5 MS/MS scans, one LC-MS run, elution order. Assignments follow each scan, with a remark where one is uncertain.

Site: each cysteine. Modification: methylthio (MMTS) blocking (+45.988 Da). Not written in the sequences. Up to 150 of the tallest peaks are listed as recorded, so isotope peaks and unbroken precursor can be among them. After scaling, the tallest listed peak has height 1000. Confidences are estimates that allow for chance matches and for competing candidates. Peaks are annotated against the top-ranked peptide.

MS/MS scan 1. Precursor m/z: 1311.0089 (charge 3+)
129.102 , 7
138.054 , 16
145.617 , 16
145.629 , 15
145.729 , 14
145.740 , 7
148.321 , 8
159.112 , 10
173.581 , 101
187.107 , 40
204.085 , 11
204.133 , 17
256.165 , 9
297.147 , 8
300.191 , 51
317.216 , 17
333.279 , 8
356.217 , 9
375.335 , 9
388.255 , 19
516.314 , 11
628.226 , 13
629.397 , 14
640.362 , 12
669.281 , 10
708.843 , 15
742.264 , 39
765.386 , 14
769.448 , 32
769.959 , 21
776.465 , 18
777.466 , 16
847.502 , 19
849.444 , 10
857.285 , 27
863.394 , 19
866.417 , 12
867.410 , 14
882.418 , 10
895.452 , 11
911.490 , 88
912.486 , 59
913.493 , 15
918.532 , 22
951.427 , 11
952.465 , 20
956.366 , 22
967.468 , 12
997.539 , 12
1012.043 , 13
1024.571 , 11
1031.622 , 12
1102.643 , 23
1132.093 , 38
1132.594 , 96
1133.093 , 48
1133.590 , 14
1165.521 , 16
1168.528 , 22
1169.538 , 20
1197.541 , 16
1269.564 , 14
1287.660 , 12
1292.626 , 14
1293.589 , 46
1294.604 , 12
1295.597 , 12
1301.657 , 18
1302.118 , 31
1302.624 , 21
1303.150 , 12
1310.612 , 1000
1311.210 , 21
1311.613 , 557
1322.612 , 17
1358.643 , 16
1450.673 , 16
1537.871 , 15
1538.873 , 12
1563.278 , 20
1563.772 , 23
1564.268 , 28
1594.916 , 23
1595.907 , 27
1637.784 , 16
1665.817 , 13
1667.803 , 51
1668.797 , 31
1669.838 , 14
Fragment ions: none made
Assignment: no peptide assigned

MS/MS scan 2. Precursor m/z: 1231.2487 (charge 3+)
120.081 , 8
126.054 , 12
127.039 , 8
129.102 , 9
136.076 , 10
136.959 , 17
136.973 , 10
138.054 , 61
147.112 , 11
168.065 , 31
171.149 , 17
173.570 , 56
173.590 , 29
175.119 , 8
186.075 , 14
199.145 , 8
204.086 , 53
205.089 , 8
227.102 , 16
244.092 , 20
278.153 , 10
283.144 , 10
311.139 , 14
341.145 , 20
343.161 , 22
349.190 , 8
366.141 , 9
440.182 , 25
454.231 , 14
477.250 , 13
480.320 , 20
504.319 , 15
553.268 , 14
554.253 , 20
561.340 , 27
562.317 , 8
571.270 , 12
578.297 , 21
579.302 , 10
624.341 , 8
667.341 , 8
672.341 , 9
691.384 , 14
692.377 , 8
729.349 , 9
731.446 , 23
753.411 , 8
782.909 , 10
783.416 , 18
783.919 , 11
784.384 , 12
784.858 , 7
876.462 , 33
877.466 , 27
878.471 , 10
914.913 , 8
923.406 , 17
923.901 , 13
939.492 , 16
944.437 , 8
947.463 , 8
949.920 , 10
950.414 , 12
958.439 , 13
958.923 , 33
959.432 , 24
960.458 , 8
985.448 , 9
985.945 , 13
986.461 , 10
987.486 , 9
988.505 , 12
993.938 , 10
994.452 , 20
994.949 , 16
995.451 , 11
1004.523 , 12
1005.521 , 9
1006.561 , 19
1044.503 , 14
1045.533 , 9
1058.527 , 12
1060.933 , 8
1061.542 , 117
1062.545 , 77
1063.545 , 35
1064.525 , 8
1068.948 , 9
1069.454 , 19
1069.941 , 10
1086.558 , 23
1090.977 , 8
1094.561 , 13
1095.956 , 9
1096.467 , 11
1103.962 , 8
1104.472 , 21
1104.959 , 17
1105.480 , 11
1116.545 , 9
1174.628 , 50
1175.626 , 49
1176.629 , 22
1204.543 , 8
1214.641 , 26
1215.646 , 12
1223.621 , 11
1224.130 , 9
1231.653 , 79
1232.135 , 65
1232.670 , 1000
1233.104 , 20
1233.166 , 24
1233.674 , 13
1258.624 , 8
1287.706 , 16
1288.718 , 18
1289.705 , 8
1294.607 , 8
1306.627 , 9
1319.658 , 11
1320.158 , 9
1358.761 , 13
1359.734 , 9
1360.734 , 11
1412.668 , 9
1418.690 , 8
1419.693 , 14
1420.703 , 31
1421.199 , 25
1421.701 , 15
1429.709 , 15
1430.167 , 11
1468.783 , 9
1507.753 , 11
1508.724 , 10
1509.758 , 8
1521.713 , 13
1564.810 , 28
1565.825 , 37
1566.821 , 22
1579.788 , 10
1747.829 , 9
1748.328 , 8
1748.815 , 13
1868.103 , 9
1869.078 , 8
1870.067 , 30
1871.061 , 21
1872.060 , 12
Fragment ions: 147.112 -> y1 +K, 278.153 -> y2 +M, 349.190 -> y3 +A, 477.250 -> y4 +Q, 578.297 -> y5 +T, 691.384 -> y6 +L, 876.462 -> y8 +GQ, 1004.523 -> y9 +Q, 1061.542 -> y10 +G, 1174.628 -> y11 +I, 1287.706 -> y12 +L, 1358.761 -> y13 +A, 1507.753 -> y14 +C, 199.145 -> b2 +VV, 129.102 -> y1-18, 987.486 -> y9-17, 1044.503 -> y10-17, 1747.829 -> b16-18, 171.149 -> a2, 341.145 -> internal PEN, 454.231 -> internal PENL, 136.076 -> Imm-Y, 579.302 -> y5+i, 877.466 -> y8+i, 878.471 -> y8+2i, 1005.521 -> y9+i, 1062.545 -> y10+i, 1063.545 -> y10+2i, 1175.626 -> y11+i, 1176.629 -> y11+2i, 1288.718 -> y12+i
Assignment: VVPENLGLQEGTHELCYNAACALIGQGQLTQAMK
Probability: 0.90

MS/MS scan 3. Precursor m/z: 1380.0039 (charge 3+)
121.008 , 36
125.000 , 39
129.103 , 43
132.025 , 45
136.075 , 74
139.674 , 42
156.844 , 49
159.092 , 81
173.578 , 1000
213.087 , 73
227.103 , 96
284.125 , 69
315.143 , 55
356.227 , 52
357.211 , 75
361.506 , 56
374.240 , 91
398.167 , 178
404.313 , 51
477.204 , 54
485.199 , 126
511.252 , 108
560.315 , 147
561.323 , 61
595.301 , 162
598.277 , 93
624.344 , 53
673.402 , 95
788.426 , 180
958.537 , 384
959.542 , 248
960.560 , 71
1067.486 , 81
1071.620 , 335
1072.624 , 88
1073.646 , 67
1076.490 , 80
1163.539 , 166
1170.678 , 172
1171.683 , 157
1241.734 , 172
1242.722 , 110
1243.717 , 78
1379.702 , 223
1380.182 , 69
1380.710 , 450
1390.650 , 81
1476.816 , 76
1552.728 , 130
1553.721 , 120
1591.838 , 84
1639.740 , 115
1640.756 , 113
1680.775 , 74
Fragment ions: none made
Assignment: no peptide assigned

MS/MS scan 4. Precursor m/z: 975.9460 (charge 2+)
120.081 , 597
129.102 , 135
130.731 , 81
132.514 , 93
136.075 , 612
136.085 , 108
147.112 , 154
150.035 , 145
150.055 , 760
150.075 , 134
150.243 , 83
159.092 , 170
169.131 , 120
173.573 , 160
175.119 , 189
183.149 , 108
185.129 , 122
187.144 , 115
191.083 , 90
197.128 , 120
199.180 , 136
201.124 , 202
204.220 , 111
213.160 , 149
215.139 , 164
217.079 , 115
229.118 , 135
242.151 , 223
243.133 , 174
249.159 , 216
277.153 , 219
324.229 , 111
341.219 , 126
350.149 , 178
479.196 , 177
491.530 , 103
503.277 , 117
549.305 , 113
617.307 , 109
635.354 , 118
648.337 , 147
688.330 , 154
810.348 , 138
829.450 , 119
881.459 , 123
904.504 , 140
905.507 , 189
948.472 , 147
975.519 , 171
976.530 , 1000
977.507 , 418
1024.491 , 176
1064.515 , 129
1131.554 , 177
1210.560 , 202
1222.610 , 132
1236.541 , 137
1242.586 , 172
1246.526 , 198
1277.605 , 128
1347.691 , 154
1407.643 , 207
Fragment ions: none made
Assignment: unassigned

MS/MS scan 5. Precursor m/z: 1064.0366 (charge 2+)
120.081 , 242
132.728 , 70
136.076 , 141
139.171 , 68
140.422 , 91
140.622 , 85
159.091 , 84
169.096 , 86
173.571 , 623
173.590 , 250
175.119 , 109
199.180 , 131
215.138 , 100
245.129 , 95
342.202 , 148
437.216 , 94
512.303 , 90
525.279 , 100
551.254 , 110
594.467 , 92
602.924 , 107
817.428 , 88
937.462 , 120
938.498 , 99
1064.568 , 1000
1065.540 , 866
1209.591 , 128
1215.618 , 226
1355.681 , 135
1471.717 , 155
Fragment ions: 175.119 -> y1 +R, 1471.717 -> y12, 215.138 -> b2 +TL, 512.303 -> b5 +PLS, 120.081 -> Imm-F
Assignment: TLPLSGSTFHDQIAM[Oxidation]LSHR
Probability: 0.60

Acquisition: Species: Mus musculus. Experimental condition: material: lacrimal gland; strain: NOR/LtJ (NOD-derived); health: Sjögren's disease model (dry eye); time: 38 weeks of age; extract: urea lysate, S-Trap tryptic digest. The proteins underwent trypsin digestion. Peptides were fragmented with HCD and the spectra were recorded on Orbitrap Fusion ETD.